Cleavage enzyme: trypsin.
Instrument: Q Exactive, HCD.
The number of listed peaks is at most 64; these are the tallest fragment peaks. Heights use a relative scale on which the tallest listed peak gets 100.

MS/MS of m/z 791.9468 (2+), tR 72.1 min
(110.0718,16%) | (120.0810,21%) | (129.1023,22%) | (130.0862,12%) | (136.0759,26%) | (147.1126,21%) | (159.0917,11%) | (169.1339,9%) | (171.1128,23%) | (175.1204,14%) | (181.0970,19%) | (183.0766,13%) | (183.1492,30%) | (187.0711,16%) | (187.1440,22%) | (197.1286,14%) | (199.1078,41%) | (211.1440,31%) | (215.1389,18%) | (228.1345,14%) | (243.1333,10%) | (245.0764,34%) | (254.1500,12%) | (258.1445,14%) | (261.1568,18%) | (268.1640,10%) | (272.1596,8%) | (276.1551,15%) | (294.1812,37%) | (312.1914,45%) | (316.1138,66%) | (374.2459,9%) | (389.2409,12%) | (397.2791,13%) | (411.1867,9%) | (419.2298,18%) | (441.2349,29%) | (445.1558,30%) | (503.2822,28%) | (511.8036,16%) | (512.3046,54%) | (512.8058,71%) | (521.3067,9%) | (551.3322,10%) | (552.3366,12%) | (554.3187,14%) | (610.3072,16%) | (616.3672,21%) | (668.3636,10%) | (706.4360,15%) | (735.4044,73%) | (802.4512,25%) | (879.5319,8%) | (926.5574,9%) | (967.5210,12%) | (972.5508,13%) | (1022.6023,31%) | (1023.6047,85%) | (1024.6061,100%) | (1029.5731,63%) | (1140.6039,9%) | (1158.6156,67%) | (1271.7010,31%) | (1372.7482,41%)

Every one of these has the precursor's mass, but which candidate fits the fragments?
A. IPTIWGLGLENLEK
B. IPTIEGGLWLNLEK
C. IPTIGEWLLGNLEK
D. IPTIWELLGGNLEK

B. Matched b and y ions by option: 12 for A, 17 for B, 12 for C and 12 for D.

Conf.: very high
Fragment annotation:
129.1023  y1-H2O
130.0862  y1-NH3
147.1126  y1
159.0917  Imm-W
183.1492  a2
211.1440  b2
228.1345  int(GGL)
258.1445  y2-H2O
276.1551  y2
294.1812  b3-H2O
312.1914  b3
389.2409  y3
441.2349  int(PTIE)
503.2822  y4
554.3187  b5
616.3672  y5
668.3636  b7
735.4044  y13^2
802.4512  y6
967.5210  b9
972.5508  y8
1029.5731  y9
1140.6039  y10-H2O
1158.6156  y10
1271.7010  y11
1372.7482  y12